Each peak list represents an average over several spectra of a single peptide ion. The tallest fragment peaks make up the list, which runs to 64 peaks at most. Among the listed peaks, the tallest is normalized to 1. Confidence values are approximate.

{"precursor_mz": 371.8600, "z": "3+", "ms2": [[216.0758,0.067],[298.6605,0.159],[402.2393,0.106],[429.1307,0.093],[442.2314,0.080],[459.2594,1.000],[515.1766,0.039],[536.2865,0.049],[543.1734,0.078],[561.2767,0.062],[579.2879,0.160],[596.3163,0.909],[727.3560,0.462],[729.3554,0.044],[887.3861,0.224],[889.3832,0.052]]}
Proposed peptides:
* IIC(+57.02)MHGGIGR (near certain)
Mods: carbamidomethylation on C3
Formula: C46H80N16O12S2
Matched intensity: 89%
Peak assignments:
- y4, 402.2393
- y5, 459.2594
- y6, 596.3163
- y6++, 298.6605
- y7, 727.3560
- y8, 887.3861
- y5-NH3, 442.2314
- y6-NH3, 579.2879
- int. C(+57.02)MH, 429.1307

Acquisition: The analysed material came from Zea mays. Ions fragmented via CID.